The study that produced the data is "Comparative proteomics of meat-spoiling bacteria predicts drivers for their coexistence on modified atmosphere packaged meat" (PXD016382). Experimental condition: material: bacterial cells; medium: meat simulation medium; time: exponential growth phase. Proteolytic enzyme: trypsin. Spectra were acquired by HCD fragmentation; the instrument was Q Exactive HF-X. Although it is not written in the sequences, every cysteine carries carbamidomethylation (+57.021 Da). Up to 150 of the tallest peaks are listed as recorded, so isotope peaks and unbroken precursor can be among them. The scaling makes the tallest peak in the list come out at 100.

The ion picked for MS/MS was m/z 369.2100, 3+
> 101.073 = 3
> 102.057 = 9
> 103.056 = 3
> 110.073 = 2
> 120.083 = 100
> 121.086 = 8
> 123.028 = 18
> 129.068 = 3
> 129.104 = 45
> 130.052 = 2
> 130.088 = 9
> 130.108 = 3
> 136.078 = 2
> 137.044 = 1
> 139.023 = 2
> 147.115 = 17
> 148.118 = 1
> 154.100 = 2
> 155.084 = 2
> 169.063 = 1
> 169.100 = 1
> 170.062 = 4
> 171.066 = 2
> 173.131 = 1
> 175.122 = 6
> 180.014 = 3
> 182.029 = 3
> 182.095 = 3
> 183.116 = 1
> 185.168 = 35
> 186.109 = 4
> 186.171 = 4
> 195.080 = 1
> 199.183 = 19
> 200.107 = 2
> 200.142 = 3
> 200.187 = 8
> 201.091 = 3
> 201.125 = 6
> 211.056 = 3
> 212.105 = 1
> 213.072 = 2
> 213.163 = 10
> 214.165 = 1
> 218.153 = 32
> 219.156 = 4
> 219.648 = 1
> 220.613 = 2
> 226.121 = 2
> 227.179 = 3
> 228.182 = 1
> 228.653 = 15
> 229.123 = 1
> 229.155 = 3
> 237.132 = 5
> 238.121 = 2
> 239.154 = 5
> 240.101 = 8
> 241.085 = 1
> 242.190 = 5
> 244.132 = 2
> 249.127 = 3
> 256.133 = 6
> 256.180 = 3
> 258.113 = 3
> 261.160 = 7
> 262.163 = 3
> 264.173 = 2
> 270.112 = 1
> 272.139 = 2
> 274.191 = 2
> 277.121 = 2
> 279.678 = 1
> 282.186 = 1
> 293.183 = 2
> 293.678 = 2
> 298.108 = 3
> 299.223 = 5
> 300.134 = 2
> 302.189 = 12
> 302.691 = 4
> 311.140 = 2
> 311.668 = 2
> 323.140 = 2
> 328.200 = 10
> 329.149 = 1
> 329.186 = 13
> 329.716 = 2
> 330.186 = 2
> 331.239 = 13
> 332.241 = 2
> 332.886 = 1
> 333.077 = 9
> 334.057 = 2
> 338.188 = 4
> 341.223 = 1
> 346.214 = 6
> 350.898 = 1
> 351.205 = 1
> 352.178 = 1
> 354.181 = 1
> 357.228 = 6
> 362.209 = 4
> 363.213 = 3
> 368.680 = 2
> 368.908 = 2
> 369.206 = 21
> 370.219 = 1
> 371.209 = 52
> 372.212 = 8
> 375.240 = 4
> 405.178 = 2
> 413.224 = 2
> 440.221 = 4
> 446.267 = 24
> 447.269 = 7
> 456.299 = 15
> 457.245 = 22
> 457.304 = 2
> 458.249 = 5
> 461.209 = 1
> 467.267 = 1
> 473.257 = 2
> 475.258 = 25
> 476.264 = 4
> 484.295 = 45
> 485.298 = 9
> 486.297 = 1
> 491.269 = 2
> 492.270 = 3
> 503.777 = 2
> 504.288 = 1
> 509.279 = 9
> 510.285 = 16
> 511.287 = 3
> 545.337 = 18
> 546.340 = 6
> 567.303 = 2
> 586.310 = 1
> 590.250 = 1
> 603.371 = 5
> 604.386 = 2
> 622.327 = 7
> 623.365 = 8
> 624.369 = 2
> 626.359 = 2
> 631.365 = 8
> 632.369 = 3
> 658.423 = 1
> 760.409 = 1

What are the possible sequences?
VRDLFEQAK
Probability correct: 99%

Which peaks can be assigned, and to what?
- 147.115: y1
- 218.153: y2
- 346.214: y3
- 475.258: y4
- 622.327: y5
- 311.668: y5^2
- 503.777: y8^2
- 256.180: b2
- 371.209: b3
- 186.109: b3^2
- 484.295: b4
- 631.365: b5
- 760.409: b6
- 129.104: y1-H2O
- 130.088: y1-NH3
- 200.142: y2-H2O
- 201.125: y2-NH3
- 328.200: y3-H2O
- 329.186: y3-NH3
- 457.245: y4-H2O
- 239.154: b2-NH3
- 354.181: b3-NH3
- 467.267: b4-NH3
- 456.299: a4
- 603.371: a5
- 200.107: int(QA)
- 229.123: int(DL)
- 240.101: int(EQ-H2O)
- 249.127: int(FE-CO)
- 258.113: int(EQ)
- 272.139: int(RD)
- 277.121: int(FE)
- 311.140: int(EQA-H2O)
- 329.149: int(EQA)
- 101.073: imm. Q
- 102.057: imm. E
- 120.083: imm. F
- 121.086: imm. F+i
- 130.108: y1-H2O+i
- 148.118: y1+i
- 219.156: y2+i
- 372.212: b3+i
- 457.304: a4+i
- 458.249: y4-H2O+i
- 476.264: y4+i
- 485.298: b4+i
- 486.297: b4+2i
- 632.369: b5+i

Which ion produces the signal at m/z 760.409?
The peak at m/z 760.409 belongs to b6, i.e. the first 6 residues (VRDLFE), charge 1+.